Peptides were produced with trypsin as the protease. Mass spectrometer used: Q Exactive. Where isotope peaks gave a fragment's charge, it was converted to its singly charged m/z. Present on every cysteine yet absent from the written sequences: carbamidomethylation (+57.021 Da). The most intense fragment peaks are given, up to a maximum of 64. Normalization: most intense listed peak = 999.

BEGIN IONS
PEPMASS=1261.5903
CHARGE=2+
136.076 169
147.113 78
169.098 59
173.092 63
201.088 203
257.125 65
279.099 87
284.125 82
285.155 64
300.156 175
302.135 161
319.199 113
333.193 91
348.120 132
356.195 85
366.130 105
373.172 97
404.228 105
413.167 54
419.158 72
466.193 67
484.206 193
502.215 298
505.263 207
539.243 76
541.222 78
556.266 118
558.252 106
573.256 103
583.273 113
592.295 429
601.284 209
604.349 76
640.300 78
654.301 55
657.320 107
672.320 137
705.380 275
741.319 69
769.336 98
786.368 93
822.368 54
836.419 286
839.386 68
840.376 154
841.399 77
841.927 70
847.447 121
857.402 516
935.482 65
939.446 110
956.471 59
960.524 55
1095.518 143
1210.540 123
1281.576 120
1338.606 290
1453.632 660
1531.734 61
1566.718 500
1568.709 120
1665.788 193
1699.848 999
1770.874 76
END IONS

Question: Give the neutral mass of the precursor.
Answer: Take the m/z, subtract 1.00728, multiply what remains by 2, and you get 2521.166 Da.

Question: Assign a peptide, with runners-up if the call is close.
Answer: AEVSDVANAVLN(deam)GADCVMLSGETAK (confidence 0.99)

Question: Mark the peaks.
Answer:
y1	147.11
a2	173.09
b2	201.09
internal ANA	257.13
internal VSD-H2O	284.13
internal VAN	285.16
b3	300.16
internal VSD	302.14
y3	319.20
internal VANA	356.20
internal SDVA	373.17
b5-H2O	484.21
b5	502.22
y5	505.26
b6-H2O	583.27
y6	592.30
b6	601.28
b7	672.32
y7	705.38
b8-NH3	769.34
b8	786.37
y8	836.42
b9-H2O	839.39
b9-NH3	840.38
b9	857.40
y9	935.48
b10-NH3	939.45
b10	956.47
y10	1095.52
y11	1210.54
y12	1281.58
y13	1338.61
y14	1453.63
y15	1566.72
y16	1665.79